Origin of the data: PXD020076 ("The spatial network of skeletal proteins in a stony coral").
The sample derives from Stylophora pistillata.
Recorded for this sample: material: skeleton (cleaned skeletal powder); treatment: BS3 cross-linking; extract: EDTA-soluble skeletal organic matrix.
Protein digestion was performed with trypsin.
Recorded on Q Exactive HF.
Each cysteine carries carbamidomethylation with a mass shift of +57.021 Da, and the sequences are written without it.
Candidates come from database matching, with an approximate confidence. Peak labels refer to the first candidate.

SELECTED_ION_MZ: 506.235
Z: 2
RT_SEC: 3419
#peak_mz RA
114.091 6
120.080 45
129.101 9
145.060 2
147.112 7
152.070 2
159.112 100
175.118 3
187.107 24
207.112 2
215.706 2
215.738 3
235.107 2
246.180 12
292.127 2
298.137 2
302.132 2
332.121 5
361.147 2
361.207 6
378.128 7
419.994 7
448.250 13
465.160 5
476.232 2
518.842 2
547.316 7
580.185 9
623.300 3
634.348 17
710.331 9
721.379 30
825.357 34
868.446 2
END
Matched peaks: imm F (120.080); y1-H2O (129.101); y1 (147.112); a2 (159.112); b2 (187.107); internal SF-CO (207.112); internal SF (235.107); y2 (246.180); b3 (302.132); y3 (361.207); internal FDD (378.128); internal DSFD (465.160); y4 (476.232); y5 (623.300); y6 (710.331); y7 (825.357)
Proposed sequence: SVDSFDDVK - firm, 99%
Molecular formula: C43H66N10O18
Theoretical neutral mass: 1010.4557 Da
Cleavages seen: 7 of 8
Neutral mass: 1010.455 Da